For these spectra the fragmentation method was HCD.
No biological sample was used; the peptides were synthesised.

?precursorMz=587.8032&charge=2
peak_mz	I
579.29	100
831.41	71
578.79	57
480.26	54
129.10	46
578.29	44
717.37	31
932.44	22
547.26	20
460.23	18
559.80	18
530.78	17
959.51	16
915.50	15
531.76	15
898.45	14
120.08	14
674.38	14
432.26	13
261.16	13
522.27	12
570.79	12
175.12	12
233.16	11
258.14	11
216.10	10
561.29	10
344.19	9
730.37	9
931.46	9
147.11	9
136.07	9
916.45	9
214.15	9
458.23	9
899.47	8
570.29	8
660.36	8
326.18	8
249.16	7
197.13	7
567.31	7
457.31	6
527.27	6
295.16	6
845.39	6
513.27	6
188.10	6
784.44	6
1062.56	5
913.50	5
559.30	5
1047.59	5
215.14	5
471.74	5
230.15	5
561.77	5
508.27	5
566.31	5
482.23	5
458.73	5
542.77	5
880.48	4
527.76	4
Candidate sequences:
1. NTKNGLSPGMR [high, 99%]
Mods: none
Chemical formula: C47H83N17O16S
Observed mass: 1173.592 Da
Interpreted peaks:
parent-NH3(2+)	579.29
y8	831.41
parent-H2O(2+)	578.79
y9(2+)	480.26
y7	717.37
y5	547.26
y4	460.23
y10(2+)	530.78
y9	959.51
y10-NH3(2+)	522.27
y1	175.12
int(GLS)	258.14
b2	216.10
b3	344.19
b4	458.23
y6	660.36
b3-H2O	326.18
a2	188.10
y9-NH3(2+)	471.74
int(TK)	230.15